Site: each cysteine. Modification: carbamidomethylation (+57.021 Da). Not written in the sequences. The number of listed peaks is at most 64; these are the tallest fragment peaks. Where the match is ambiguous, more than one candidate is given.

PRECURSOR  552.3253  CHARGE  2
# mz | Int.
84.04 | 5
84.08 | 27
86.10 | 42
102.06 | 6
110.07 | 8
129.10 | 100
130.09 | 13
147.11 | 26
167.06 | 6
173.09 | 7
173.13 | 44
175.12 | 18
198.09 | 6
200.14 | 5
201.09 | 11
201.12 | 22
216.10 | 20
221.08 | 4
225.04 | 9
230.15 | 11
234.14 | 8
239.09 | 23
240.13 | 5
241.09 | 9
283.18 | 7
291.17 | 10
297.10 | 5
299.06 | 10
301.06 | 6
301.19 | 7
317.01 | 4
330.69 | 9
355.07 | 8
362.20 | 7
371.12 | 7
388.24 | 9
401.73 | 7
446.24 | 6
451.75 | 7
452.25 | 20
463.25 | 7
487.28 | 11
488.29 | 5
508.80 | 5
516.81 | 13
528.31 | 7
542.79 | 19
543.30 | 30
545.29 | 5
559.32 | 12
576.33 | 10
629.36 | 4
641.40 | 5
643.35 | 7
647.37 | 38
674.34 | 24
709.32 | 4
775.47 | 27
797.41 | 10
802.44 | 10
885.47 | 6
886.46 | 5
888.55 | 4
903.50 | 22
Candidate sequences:
  AGSLKAITAGSK - 99%
Theoretical neutral mass: 1102.6346 Da
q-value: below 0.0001
Species: Homo sapiens
Measured neutral mass: 1102.636 Da
Order taken from the database: none
Annotation: 147.11 y1, 234.14 y2, 291.17 y3, 362.20 y4, 463.25 y5, 576.33 y6, 647.37 y7, 775.47 y8, 388.24 y8++, 888.55 y9, 488.29 y10++, 516.81 y11++, 216.10 b3, 528.31 b6, 641.40 b7, 129.10 y1-H2O, 130.09 y1-NH3, 629.36 y7-H2O, 198.09 b3-H2O, 84.08 imm. K-NH3, 86.10 imm. L/I
Further peaks fit a co-eluting peptide: SLTKDLGGNAK, charge 2, m/z 552.31; its peaks: 201.12 b2, 446.24 y5, 545.29 b5, 559.32 y6, 674.34 y7, 802.44 y8, 903.50 y9

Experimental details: Species listed for the study: Homo sapiens and Mus musculus. Proteolysis was carried out with trypsin. The measurements were made on Q Exactive.